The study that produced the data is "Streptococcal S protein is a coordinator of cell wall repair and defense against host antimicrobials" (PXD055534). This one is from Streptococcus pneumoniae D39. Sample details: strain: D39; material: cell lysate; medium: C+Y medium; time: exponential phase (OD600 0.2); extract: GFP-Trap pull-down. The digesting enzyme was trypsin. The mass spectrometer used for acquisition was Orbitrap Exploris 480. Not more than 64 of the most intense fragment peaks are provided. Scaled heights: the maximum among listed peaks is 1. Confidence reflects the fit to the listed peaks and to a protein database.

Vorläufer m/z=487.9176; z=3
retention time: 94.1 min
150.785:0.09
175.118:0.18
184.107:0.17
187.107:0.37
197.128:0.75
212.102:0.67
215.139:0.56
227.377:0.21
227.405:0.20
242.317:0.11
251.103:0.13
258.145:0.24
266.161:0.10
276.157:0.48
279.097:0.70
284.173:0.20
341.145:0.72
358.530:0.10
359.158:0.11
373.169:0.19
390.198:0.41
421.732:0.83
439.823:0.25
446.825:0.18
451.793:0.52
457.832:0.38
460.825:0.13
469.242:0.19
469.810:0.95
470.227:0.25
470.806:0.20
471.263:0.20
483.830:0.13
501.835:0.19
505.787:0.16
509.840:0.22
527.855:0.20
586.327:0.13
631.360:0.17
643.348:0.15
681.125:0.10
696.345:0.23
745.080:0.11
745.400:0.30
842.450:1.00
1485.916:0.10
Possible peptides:
  EIYDVPNSLFHK, 90%
Modifications: none
Elemental formula: C68H100N16O20
Protein match: ABC transporter, ATP-binding protein (SPD_0554, A0A0H2ZNT7)
Stretches of unproven order: E1-D4, S8-F10, H11-K12
Interpreted peaks: 215.139 [a2] | 266.161 [y2-H2O] | 284.173 [y2] | 421.732 [y7++] | 471.263 [y8++] | 631.360 [y5] | 696.345 [int. PNSLFH] | 745.400 [y6] | 842.450 [y7]